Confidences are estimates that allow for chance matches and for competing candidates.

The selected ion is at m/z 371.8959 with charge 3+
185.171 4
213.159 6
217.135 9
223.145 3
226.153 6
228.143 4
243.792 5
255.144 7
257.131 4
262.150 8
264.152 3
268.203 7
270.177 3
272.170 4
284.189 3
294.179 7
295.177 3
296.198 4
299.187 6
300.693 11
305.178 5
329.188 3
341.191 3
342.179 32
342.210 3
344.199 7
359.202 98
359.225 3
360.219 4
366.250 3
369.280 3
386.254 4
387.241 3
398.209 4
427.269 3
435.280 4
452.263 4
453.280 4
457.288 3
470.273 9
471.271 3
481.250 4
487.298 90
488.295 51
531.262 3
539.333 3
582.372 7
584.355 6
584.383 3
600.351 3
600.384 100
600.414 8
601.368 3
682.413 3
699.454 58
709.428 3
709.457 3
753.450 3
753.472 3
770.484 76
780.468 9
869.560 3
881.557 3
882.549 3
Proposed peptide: MIVAVIKPSR
How sure: very likely
Lower-ranked matches: nothing close
Mods: none; Monoisotopic mass: 1112.6740 Da; Error: -7.3 ppm; Explained intensity: 70%; Bond coverage: 7 of 9; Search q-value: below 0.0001; From protein: Nitrogen regulatory protein P-II (glnC, A0A0H3C637); Location: 3-12; Order not shown by the fragments: M1-I2, S9-R10
Peak annotations: 600.38 (y5); 359.20 (y3); 487.30 (y4); 770.48 (y7); 699.45 (y6); 342.18 (y3-NH3); 300.69 (y5++); 217.14 (a2); 470.27 (y4-NH3); 262.15 (y2); 344.20 (b3); 582.37 (y5-H2O); 213.16 (int IV); 226.15 (int KP); 435.28 (y8++); 869.56 (y8); 341.19 (y3-H2O); 682.41 (y6-NH3)

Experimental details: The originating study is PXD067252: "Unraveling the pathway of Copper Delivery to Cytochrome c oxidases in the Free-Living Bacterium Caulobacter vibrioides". Organism(s): Caulobacter vibrioides NA1000. Sample conditions: strain: NA1000; material: whole cells. Digested with trypsin. Mass spectrometer used: timsTOF Pro.